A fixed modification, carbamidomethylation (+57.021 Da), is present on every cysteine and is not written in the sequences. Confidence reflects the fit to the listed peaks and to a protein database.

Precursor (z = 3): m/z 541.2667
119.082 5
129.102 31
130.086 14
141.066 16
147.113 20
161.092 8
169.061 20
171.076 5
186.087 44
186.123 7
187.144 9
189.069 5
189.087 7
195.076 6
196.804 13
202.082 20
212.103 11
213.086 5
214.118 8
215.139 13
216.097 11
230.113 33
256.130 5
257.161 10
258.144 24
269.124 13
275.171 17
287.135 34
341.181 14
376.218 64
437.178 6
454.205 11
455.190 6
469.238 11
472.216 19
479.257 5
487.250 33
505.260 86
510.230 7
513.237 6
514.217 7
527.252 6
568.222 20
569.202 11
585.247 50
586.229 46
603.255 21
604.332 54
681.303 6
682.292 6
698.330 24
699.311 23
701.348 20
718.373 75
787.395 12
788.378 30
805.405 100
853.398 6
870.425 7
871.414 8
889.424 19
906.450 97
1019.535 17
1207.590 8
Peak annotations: {"y1+ +K": 147.113, "y2+ +Q": 275.171, "y3+ +T": 376.218, "y4+ +E": 505.260, "y5+ +V": 604.332, "y6+ +N": 718.373, "y7+ +S": 805.405, "y8+ +T": 906.450, "y9+ +I": 1019.535, "y11+ +GM": 1207.590, "b2+ +AN": 186.087, "b3+ +T": 287.135, "b5+ +QG": 472.216, "b6+ +M": 603.255, "y1-H2O+": 129.102, "y1-NH3+": 130.086, "y2-H2O+": 257.161, "y2-NH3+": 258.144, "y4-H2O+": 487.250, "y6-NH3+": 701.348, "y7-H2O+": 787.395, "y7-NH3+": 788.378, "y8-NH3+": 889.424, "b2-NH3+": 169.061, "b3-H2O+": 269.124, "b5-H2O+": 454.205, "b5-NH3+": 455.190, "b6-H2O+": 585.247, "b6-NH3+": 586.229, "b7-H2O+": 698.330, "b7-NH3+": 699.311, "internal TS-CO": 161.092, "internal TS-H2O": 171.076, "internal NV-CO": 186.123, "internal IT-CO": 187.144, "internal GM": 189.069, "internal TS": 189.087, "internal SN": 202.082, "internal TQ-H2O": 212.103, "internal NV": 214.118, "internal IT": 215.139, "internal NT": 216.097, "internal TQ": 230.113}
Possible sequences:
* ANTQGMITSNVETQK | 0.99
Modified residues: none
Mass error: +0.3 ppm
Intensity explained: 87%
Source protein: PH domain-containing protein (SMACR_06313, A0A8S9A2Y7)
Residues: 105-119

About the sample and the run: The biological material was derived from Sordaria macrospora. The sample: strain: R19027 (wild type); genotype: wild type; genome: PRJNA391581; material: mycelium; time: 7 days; medium: BMM liquid medium; method: trypsin digestion, pH 8. Cleaved with trypsin.